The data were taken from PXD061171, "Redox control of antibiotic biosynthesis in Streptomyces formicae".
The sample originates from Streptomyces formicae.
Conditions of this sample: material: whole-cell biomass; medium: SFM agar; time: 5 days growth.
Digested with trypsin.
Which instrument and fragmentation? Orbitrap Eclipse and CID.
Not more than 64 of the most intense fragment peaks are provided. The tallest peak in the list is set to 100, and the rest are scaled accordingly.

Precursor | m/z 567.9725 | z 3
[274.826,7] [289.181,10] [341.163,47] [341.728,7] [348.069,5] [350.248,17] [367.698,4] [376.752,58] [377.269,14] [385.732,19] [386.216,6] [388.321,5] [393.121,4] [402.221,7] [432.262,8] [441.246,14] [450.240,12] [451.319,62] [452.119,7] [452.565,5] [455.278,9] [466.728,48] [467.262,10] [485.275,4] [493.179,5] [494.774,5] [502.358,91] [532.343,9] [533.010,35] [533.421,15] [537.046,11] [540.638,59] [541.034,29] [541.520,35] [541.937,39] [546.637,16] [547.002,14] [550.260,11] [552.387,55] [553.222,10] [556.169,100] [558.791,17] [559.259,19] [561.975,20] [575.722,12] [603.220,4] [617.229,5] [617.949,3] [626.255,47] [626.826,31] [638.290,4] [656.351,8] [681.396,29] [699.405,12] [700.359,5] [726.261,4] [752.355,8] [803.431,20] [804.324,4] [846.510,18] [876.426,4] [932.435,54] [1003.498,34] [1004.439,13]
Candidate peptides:
* [+304.2071]-TYSFEAM[+15.9949]TK[+304.2071] (secure)
Monoisotopic mass: 1700.8941 Da
Intensity explained: 29%
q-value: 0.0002
Protein match: Putative NagD-like phosphatase, Actinobacterial subfamily (KY5_2994c, A0A291Q8Q6)
Observed mass: 1700.896 Da
Order not shown by the fragments: T1-S3
Peaks accounted for:
385.73  y4(2+)
441.25  y5-H2O(2+)
450.24  y5(2+)
451.32  y1
546.64  precursor-CH4SO(3+)
552.39  y2
558.79  y7-NH3(2+)
561.98  precursor-H2O(3+)
656.35  b3
681.40  y3-H2O
699.41  y3
803.43  b4
932.44  b5
1003.50  b6